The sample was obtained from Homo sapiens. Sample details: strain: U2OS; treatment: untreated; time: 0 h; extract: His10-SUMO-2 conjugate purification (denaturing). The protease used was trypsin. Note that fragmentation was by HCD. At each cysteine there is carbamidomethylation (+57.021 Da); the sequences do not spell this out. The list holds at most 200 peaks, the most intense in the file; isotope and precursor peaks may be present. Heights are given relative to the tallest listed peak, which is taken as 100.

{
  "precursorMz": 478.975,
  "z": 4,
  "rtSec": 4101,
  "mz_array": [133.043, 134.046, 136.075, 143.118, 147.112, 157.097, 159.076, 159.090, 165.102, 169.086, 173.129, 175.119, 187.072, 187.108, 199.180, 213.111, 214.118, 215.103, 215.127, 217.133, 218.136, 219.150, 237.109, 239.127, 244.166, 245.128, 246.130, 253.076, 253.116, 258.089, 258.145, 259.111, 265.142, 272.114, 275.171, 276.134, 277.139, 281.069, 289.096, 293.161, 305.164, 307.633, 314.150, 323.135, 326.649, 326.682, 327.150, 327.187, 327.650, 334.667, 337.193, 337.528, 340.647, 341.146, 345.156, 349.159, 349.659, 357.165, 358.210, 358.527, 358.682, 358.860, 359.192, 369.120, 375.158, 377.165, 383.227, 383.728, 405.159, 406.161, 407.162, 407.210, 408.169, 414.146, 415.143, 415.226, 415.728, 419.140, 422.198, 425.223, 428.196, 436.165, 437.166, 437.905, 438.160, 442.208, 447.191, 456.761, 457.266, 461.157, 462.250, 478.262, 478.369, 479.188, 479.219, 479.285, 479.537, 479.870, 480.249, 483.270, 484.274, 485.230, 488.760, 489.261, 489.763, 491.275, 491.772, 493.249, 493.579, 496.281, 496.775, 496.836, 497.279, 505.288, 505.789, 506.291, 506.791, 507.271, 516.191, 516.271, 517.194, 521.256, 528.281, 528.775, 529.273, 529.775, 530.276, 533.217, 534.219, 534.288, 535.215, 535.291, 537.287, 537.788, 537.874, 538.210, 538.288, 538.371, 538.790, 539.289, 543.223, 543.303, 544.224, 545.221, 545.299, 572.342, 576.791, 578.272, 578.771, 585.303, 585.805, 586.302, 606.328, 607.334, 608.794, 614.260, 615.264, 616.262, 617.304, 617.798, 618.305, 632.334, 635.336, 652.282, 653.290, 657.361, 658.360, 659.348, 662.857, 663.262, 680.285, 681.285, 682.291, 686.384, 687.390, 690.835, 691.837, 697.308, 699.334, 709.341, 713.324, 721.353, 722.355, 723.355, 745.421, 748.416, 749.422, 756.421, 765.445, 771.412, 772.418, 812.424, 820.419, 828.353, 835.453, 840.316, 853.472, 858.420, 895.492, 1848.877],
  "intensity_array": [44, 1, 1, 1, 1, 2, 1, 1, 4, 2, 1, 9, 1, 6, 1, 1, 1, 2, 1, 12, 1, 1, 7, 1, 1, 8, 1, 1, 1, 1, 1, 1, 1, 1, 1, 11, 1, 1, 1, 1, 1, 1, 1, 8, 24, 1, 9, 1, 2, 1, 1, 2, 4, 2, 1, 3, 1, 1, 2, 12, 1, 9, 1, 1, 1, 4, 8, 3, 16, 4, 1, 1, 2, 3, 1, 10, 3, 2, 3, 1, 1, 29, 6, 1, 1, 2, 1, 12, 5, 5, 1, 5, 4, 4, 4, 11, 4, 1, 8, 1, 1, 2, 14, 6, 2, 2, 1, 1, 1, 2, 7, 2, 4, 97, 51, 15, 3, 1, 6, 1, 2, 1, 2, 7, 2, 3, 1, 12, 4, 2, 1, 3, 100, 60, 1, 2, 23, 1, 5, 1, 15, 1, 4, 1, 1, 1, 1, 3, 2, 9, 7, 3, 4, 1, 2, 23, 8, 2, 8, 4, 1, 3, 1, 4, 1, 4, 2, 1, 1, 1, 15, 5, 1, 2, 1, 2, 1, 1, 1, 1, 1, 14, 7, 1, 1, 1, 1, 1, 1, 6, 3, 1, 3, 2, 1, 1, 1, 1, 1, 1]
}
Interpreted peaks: 175.119 y1 +R; 358.682 y5 2+; 415.226 y6 2+ +L; 488.760 y7 2+ +F; 537.287 y8 2+ +P; 358.527 y8 3+; 617.304 y9 2+ +C; 690.835 y10 2+ +F; 493.249 y11 3+ +P; 442.208 y13 4+ +QC; 276.134 b2 +FQ; 436.165 b3 +C; 533.217 b4 +P; 680.285 b5 +F; 840.316 b6 +C; 699.334 y5-NH3; 326.682 y5-CH4SO 2+; 765.445 y6-CH4SO; 812.424 y6-NH3; 383.227 y6-CH4SO 2+; 456.761 y7-CH4SO 2+; 505.288 y8-CH4SO 2+; 528.281 y8-H2O 2+; 528.775 y8-NH3 2+; 585.303 y9-CH4SO 2+; 608.794 y9-NH3 2+; 419.140 b3-NH3; 516.191 b4-NH3; 663.262 b5-NH3; 408.169 a3; 358.210 PFL internal; 405.159 CPF internal; 133.043 C(cam) immonium; 134.046 C(cam) immonium M+1; 277.139 b2 M+1; 327.187 y5-CH4SO 2+ M+1; 358.860 y8 3+ M+1; 359.192 y8 3+ M+2; 383.728 y6-CH4SO 2+ M+1; 406.161 CPF internal M+1; 407.162 CPF internal M+2; 415.728 y6 2+ M+1; 437.166 b3 M+1; 457.266 y7-CH4SO 2+ M+1; 489.261 y7 2+ M+1; 489.763 y7 2+ M+2; 493.579 y11 3+ M+1; 505.789 y8-CH4SO 2+ M+1; 506.291 y8-CH4SO 2+ M+2; 506.791 y8-CH4SO 2+ M+3; 517.194 b4-NH3 M+1; 529.273 y8-NH3 2+ M+1; 534.219 b4 M+1; 537.788 y8 2+ M+1; 538.288 y8 2+ M+2; 538.790 y8 2+ M+3; 585.805 y9-CH4SO 2+ M+1; 586.302 y9-CH4SO 2+ M+2; 681.285 b5 M+1; 682.291 b5 M+2
Best match: FQCPFCPFLTM[+15.9949]HRR
Probability: 0.99
Modified residues: oxidation on M11 | Elemental formula: C85H125N25O20S3 | Theoretical neutral mass: 1911.8695 Da | Bond coverage: 10 of 13 | Source protein: Zinc finger protein 462 (ZNF462, Q96JM2) | Taxon: Homo sapiens